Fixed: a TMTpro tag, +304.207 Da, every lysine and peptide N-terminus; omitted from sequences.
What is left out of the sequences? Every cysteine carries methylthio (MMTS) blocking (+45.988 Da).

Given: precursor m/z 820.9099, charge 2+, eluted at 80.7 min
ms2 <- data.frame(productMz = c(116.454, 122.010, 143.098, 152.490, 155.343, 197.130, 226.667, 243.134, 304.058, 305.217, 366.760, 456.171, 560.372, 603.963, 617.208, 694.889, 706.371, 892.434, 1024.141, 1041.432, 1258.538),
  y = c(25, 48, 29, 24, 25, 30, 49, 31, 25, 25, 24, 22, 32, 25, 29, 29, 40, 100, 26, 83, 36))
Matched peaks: 706.371 is b5; 892.434 is b7; 1041.432 is b8; 305.217 is whole tag
Proposed sequence: GAGTDEGCLIEIL
Probability: 65%
Observed mass: 1639.805 Da

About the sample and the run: Sample species: Homo sapiens. The sample: strain: LNCaP; material: nuclear lysate. Protein digestion was performed with trypsin. Acquisition details: instrument Orbitrap Exploris 480, fragmentation HCD.